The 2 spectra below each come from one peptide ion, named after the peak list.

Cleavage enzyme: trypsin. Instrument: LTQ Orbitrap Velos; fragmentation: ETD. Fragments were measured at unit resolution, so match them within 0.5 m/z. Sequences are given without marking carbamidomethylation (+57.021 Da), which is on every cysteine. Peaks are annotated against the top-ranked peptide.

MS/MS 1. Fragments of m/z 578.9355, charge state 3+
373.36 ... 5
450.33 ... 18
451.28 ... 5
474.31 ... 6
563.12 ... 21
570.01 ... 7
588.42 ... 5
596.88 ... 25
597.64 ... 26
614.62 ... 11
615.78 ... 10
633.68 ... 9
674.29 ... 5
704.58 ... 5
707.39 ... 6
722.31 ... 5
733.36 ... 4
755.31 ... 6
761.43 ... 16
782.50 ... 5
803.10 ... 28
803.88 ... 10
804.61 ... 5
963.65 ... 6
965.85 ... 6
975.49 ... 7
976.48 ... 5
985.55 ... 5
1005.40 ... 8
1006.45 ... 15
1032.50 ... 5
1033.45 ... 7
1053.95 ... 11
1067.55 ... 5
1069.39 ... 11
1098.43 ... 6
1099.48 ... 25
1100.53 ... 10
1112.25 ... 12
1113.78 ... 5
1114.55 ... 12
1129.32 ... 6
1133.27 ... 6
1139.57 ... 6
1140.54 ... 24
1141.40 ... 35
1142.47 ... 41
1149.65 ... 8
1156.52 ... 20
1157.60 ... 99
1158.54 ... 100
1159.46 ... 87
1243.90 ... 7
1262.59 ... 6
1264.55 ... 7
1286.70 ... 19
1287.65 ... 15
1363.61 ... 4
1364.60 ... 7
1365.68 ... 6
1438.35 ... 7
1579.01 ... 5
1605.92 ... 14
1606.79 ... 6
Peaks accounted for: 450.33 = z4+; 674.29 = z6+ +SH; 761.43 = z7+ +S; 1032.50 = z10+ +SPS; 1262.59 = z12+ +ET; 1363.61 = z13+ +T; 803.10 = z15++ +LQ; 373.36 = c4+; 474.31 = c5+ +T; 704.58 = c7+ +ET; 975.49 = c10+ +SPS; 1286.70 = c13+ +SSH; 1605.92 = c16+ +DGF
Sequence: GGLQTETSPSSSHDGFK, 0.90
Elemental formula: C72H111N21O29
Matched intensity: 15%
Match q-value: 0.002

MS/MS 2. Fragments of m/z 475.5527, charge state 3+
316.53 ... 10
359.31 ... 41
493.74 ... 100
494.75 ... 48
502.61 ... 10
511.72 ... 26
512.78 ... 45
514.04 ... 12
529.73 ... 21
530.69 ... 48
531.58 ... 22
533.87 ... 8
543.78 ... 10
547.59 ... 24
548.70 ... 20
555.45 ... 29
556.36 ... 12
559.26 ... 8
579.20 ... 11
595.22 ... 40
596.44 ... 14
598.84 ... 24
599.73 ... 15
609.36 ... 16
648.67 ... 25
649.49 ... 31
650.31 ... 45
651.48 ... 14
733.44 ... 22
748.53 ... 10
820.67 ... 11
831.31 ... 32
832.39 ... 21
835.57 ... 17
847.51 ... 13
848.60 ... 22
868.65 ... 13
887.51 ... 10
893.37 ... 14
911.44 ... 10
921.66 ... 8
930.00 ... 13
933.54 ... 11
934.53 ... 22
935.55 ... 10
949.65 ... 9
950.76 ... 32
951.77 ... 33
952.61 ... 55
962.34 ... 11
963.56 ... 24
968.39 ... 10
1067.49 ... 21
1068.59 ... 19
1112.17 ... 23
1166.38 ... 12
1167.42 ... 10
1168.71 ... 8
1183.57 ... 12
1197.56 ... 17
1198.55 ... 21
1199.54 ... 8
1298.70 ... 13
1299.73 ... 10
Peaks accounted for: 359.31 = z3+ +DIK; 595.22 = z5+ +HV; 847.51 = z7+ +DH; 962.34 = z8+ +D; 555.45 = z9++ +F; 598.84 = z10++ +S; 649.49 = z11++ +T; 579.20 = c5+; 831.31 = c7+ +DH; 968.39 = c8+ +H; 1067.49 = c9+ +V
Sequence: (-17.03)-QTSFDDHHVDIK, 0.99
Elemental formula: C62H89N17O22
Matched intensity: 20%
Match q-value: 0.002